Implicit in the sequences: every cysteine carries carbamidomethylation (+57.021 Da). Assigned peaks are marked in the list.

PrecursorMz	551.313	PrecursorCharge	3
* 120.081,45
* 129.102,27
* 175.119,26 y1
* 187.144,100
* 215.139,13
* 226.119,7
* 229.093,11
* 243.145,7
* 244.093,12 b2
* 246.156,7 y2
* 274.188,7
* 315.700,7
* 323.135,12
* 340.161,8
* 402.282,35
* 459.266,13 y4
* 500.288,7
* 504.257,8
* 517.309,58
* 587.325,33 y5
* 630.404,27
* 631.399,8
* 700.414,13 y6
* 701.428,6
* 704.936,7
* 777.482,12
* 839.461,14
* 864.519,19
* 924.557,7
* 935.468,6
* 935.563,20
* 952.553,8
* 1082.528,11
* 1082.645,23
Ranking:
1) DQLRPTQLLQNVAR: very likely
Modifications: none | Chemical formula: C70H122N24O22 | Calculated monoisotopic mass: 1650.9166 Da | Neutral mass: 1650.917 Da | Order taken from the database: D1-Q2, L3-L8, N11-V12

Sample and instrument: Sample source (organism): Homo sapiens. Conditions of this sample: clinical group: histologically normal; time: adult; material: lung; extract: SDS-PAGE gel protein fractionation; method: gel fractionation, LTQ Orbitrap Elite; fraction: 06. Digestion was done with trypsin. Fragmented by HCD.